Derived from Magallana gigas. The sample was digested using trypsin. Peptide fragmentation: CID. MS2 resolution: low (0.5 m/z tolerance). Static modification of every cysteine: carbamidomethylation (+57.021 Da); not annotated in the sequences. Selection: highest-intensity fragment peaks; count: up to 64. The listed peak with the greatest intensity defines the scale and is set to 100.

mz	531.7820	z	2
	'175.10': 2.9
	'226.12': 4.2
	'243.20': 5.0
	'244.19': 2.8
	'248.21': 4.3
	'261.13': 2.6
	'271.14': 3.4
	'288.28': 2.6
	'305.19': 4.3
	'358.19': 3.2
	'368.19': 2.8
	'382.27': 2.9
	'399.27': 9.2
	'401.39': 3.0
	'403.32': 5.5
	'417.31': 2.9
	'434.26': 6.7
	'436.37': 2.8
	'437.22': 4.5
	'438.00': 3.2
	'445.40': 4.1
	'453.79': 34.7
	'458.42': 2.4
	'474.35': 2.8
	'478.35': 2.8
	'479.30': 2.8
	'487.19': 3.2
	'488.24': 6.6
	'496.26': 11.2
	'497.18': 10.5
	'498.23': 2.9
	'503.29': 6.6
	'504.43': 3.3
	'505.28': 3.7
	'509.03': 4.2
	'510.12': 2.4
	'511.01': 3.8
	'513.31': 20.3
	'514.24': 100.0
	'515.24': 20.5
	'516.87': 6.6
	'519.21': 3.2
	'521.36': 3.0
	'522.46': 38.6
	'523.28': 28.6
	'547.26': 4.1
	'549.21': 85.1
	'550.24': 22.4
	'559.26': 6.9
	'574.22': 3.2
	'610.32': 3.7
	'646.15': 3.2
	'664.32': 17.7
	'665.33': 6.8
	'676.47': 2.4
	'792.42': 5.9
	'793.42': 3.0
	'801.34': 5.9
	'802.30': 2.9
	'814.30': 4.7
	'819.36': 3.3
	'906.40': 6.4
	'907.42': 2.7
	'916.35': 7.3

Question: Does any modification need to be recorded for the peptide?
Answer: Nope.

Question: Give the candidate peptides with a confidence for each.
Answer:
1. GVNKDPSFAK (prob. 0.99)

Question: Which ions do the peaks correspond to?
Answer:
m/z 243.20: a3
m/z 271.14: b3
m/z 382.27: b4-NH3
m/z 399.27: b4
m/z 434.26: y4-H2O
m/z 453.79: y8 2+
m/z 496.26: b5-H2O
m/z 514.24: b5
m/z 515.24: b5 isotope
m/z 522.46: p-H2O 2+
m/z 549.21: y5
m/z 550.24: y5 isotope
m/z 664.32: y6
m/z 665.33: y6 isotope
m/z 792.42: y7
m/z 793.42: y7 isotope
m/z 906.40: y8
m/z 907.42: y8 isotope
m/z 916.35: b9

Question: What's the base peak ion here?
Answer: The ion observed at m/z 514.24 is b5. It represents the first 5 residues (GVNKD), charge 1+.

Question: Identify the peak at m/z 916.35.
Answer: Identity of m/z 916.35: b9 - the first 9 residues (GVNKDPSFA), charge 1+.